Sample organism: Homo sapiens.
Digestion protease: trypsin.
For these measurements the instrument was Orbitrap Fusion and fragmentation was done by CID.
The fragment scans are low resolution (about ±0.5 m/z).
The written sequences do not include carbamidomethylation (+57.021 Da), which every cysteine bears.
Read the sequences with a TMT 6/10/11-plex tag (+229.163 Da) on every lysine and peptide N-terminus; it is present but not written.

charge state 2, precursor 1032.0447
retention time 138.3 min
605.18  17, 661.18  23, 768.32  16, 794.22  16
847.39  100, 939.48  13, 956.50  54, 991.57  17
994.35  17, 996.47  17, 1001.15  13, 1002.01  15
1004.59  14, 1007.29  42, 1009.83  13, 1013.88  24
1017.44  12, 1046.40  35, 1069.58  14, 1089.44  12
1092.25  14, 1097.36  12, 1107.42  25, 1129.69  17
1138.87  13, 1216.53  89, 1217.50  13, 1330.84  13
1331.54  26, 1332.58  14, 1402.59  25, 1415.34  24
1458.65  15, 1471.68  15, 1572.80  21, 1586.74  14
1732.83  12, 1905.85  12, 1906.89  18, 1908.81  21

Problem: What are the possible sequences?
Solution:
1) TCGIADFLSTYQTK 99%

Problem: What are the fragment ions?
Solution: 605.18 (y(3)) | 768.32 (y(4)) | 956.50 (y(6)) | 1069.58 (y(7)) | 1216.53 (y(8)) | 1331.54 (y(9)) | 1402.59 (y(10)) | 1572.80 (y(12)) | 1732.83 (y(13)) | 661.18 (b(4)) | 847.39 (b(6)) | 994.35 (b(7)) | 1107.42 (b(8)) | 1458.65 (b(11)) | 1586.74 (b(12)) | 1089.44 (b(8)-H2O) | 1217.50 (y(8) iso1) | 1332.58 (y(9) iso1)

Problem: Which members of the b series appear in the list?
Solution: b4, b6, b7, b8, b11 and b12.

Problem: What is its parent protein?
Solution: Fibrinogen gamma chain (FGG, P02679), residues 48 to 61.

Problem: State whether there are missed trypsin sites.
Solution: None present.